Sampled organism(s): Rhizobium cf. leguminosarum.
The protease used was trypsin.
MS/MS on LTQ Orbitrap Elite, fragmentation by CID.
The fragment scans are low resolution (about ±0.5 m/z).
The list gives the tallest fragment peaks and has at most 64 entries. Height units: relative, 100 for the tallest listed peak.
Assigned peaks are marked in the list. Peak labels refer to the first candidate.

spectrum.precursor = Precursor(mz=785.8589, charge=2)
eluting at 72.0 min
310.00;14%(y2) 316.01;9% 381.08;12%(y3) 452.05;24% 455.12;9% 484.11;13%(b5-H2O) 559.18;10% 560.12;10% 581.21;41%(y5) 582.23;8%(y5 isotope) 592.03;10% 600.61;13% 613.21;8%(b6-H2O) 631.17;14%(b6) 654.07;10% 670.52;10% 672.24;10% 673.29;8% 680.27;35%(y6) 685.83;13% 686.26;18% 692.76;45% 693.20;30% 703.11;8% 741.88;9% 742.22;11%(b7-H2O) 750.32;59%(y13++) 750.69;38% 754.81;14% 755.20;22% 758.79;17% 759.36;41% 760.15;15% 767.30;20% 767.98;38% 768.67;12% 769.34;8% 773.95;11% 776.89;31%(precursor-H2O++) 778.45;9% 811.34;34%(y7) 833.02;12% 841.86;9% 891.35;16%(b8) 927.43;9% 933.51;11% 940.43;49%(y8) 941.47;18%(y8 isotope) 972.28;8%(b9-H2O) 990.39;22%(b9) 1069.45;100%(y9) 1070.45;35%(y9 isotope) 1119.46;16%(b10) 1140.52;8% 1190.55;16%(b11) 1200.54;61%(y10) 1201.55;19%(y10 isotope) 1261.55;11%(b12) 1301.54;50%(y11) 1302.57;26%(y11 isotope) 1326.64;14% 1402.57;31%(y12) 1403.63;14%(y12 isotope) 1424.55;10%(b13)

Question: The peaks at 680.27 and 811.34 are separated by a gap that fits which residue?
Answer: The gap comes to 131.07. The residue that fits is methionine (M), residue mass 131.04.

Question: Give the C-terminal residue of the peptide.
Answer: Lysine, symbol K.

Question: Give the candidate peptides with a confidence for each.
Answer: APTTMEEMVEAAYK
Certainty: very strong

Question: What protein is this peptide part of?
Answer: Sugar ABC transporter (A4U53_13555, A0A179BXW0, Rhizobium leguminosarum), residues 169 to 182 (shared; other genes: 6).